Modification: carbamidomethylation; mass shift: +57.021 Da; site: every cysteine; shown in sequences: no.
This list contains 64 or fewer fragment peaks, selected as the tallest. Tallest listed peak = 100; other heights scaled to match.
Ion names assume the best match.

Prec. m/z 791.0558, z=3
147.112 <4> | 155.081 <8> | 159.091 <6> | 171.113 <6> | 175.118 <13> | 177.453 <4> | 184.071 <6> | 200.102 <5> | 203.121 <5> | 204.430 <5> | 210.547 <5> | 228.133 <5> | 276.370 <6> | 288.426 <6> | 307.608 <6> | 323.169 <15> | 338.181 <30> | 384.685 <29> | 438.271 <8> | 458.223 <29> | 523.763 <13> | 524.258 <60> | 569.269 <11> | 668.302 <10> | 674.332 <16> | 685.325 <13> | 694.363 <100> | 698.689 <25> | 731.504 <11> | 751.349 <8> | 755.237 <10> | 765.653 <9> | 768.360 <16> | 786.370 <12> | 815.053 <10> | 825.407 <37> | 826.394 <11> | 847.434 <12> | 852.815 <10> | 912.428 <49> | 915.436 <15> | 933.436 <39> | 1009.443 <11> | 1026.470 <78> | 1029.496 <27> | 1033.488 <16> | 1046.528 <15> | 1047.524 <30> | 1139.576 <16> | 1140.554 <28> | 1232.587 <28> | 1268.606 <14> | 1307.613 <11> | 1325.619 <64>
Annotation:
175.118: y1 +R
338.181: y2 +Y
524.258: y3 +W
694.363: y5 +GI
825.407: y6 +M
912.428: y7 +S
1026.470: y8 +N
1139.576: y9 +L
1268.606: y10 +E
1325.619: y11 +G
200.102: b2 +QA
685.325: b6
786.370: b7 +T
933.436: b8 +F
1046.528: b9 +I
1232.587: b11 +GE
1009.443: y8-NH3
1307.613: y11-H2O
668.302: b6-NH3
768.360: b7-H2O
915.436: b8-H2O
1029.496: b9-NH3
171.113: internal-IG
228.133: internal-LN
323.169: internal-PPQ
159.091: immonium W
Call: QAPPQYTFIGELNSMGIWYR
Est. probability: 0.99
Lower-ranked matches: none
PTMs: none
Chemical formula: C110H159N27O30S
Error: -0.5 ppm
Backbone bonds with an ion: 14 of 19
Source protein: Multivesicular body subunit 12B (MVB12B, Q9H7P6)
Position in protein: 171-190
Protein's organism: Homo sapiens

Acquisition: Sample origin: Homo sapiens. Sample conditions: strain: HEK293T; material: virus-like particles; genotype: GAG-unrelated bait (control). The proteins were cleaved with trypsin. Ions fragmented via HCD.